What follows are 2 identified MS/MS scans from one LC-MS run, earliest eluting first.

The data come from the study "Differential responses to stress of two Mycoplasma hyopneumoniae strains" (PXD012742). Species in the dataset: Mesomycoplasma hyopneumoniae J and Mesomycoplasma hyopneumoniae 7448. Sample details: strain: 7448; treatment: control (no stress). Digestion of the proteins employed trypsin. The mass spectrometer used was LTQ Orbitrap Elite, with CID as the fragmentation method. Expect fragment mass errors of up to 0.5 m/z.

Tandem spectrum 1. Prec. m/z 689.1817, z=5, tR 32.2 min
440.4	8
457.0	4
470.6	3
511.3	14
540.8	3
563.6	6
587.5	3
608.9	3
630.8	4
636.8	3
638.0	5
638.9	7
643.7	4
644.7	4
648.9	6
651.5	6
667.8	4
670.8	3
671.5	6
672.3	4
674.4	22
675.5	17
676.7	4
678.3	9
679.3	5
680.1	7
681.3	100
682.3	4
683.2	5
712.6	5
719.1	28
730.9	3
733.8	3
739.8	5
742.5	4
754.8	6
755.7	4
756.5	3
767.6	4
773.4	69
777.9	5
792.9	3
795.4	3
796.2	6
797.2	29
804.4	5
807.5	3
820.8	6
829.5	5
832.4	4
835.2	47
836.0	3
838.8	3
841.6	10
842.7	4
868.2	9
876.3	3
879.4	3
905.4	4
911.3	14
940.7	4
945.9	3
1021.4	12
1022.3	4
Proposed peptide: VKLSNGIEVNAYIPGEGHNLQEHSIVLIRGGK
Chance of being right: 90%
Other possibilities: none
Modifications: none
Error: +5.6 ppm
Backbone bonds with an ion: 6 of 31
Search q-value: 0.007
Peak labels:
ion	m/z
y19^3	681.3
y20^3	719.1
y7	742.5
y21^3	773.4
y23^3	835.2
b8	841.6
b8+i	842.7
y24^3	868.2
y19^2	1021.4

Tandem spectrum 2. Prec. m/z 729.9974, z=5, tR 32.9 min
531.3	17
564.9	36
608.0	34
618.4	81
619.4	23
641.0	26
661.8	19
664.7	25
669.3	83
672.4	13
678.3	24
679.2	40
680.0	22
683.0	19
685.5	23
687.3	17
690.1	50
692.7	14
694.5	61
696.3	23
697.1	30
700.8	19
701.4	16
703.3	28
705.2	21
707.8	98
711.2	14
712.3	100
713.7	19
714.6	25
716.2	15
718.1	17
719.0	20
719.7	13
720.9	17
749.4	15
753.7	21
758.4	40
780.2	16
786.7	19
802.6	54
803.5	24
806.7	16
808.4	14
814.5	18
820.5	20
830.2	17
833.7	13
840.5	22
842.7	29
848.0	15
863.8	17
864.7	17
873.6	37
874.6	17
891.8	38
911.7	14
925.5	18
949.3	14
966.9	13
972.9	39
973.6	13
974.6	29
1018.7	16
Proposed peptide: DFDRSKEHINIGTIGHVDHGKTTLTAAISTVLAK
Chance of being right: 90%
Other possibilities: none
Modifications: none
Error: +6.3 ppm
Backbone bonds with an ion: 9 of 33
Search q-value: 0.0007
Peak labels:
ion	m/z
y5	531.3
b9^2	564.9
y6	618.4
y6+i	619.4
b6	749.4
y8	802.6
y8+i	803.5
b15^2	842.7
y9	873.6
y9+i	874.6
b24^3	891.8
b27^3	972.9
y10	974.6